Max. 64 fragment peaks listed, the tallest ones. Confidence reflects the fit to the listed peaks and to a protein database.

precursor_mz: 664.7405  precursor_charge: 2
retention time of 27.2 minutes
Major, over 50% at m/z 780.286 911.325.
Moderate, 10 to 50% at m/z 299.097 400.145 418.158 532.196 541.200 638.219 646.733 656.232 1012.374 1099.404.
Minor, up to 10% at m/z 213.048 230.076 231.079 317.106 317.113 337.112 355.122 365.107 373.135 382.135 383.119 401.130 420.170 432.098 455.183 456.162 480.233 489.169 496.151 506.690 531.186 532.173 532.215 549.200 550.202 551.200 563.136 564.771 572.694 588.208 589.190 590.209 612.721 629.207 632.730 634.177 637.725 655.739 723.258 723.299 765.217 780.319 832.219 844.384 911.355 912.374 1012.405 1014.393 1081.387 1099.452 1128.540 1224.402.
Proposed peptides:
1) DNSTMGY(+79.97)MMAK (99%)
Formula: C50H82N13O21PS3
Bonds covered: 6 of 10
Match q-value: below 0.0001
Peak annotations: 480.233 -> y4 | 723.258 -> y5 | 780.286 -> y6 | 911.325 -> y7 | 456.162 -> y7++ | 1012.374 -> y8 | 506.690 -> y8++ | 1099.404 -> y9 | 550.202 -> y9++ | 230.076 -> b2 | 317.106 -> b3 | 418.158 -> b4 | 549.200 -> b5 | 382.135 -> y6-NH3++ | 1081.387 -> y9-H2O | 541.200 -> y9-H2O++ | 213.048 -> b2-NH3 | 299.097 -> b3-H2O | 400.145 -> b4-H2O | 401.130 -> b4-NH3 | 531.186 -> b5-H2O | 532.173 -> b5-NH3 | 588.208 -> b6-H2O | 589.190 -> b6-NH3 | 832.219 -> b7-NH3 | 655.739 -> precursor-H2O++ | 656.232 -> precursor-NH3++ | 432.098 -> int. MGY(+79.97)

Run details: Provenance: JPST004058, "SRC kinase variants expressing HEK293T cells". Taxonomy: Homo sapiens. Recorded for this sample: strain: HEK293T; material: cell lysate; extract: TiO2 phosphopeptide enrichment. For digestion, trypsin was used.